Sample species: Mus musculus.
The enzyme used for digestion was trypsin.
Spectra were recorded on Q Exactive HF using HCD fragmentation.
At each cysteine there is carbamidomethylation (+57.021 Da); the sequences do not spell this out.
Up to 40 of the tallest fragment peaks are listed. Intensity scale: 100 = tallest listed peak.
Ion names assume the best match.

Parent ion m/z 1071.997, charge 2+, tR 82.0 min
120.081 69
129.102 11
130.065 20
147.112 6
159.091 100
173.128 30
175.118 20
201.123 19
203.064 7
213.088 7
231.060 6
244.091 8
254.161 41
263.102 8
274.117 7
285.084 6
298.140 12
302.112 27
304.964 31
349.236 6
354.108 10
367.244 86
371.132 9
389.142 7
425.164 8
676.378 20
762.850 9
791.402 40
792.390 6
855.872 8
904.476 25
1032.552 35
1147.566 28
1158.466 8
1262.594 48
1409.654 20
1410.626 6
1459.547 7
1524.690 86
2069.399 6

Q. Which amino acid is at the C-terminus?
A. Valine, i.e. V.

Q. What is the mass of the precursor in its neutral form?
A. First m/z − 1.00728, then × 2: 2141.979 Da.

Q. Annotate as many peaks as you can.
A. 120.081 = imm. F; 159.091 = imm. W; 173.128 = int. SI-CO; 201.123 = int. SI; 203.064 = int. DS; 213.088 = int. PD; 231.060 = int. DD; 244.091 = int. QD; 254.161 = b2; 263.102 = int. DF; 274.117 = int. DW-CO; 302.112 = int. DW; 349.236 = b3-H2O; 367.244 = b3; 371.132 = int. WDS-H2O; 389.142 = int. WDS; 425.164 = int. PPDD; 676.378 = b6; 762.850 = b13(2+); 791.402 = b7; 904.476 = b8; 1032.552 = b9; 1147.566 = b10; 1262.594 = b11; 1409.654 = b12; 1524.690 = b13

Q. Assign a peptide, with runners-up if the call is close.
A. RPLPPDDIQDDFDWDSIV
Confidence: 0.99

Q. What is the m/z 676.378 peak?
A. The peak at m/z 676.378 belongs to b6, i.e. the first 6 residues (RPLPPD), charge 1+.

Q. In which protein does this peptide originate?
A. Forkhead box protein J3 (Foxj3, Q8BUR3), residues 606 to 623.

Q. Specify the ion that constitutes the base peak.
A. m/z 159.091: imm. W, the immonium ion of tryptophan.

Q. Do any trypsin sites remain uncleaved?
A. No.